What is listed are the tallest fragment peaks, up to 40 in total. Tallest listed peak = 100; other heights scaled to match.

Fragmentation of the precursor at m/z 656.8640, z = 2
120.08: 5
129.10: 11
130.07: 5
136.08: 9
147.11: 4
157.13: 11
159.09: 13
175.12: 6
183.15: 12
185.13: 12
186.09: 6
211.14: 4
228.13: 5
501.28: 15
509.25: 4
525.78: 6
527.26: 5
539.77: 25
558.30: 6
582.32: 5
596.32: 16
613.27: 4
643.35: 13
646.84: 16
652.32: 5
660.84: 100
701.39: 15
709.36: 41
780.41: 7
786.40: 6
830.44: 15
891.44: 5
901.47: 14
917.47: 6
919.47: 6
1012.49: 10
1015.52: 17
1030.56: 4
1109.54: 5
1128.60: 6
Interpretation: ALLNAESLPTQR
Posterior probability: 0.99
Could also be: nothing close
Modifications: none; Molecular formula: C56H97N17O19; Calculated mass: 1311.7147 Da; Share of listed intensity explained: 23%; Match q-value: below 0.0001; Protein match: Exonuclease 3'-5' domain-containing protein 2 (EXD2, Q9NVH0); Taxon: Homo sapiens; Measured neutral mass: 1311.713 Da
Fragment matches: 157.13 is a2 | 175.12 is y1 | 185.13 is b2 | 501.28 is y4 | 701.39 is y6 | 830.44 is y7 | 901.47 is y8 | 1015.52 is y9 | 1128.60 is y10
Further peaks fit a co-eluting peptide: VPDRGGRPNEIEPPPPEMPPWQK, charge 4, m/z 656.58; its peaks: 147.11 is y1 | 558.30 is y4 | 786.40 is y6 | 1012.49 is y8 | 1109.54 is y9

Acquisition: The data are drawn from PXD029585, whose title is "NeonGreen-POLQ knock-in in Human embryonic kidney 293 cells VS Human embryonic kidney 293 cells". Taxon: Homo sapiens. Sample details: strain: HEK-293T; material: nuclear extract; extract: mNeonGreen-Trap immunoprecipitation. The digest was prepared with trypsin. Fragmentation: HCD; instrument: Orbitrap Exploris 480.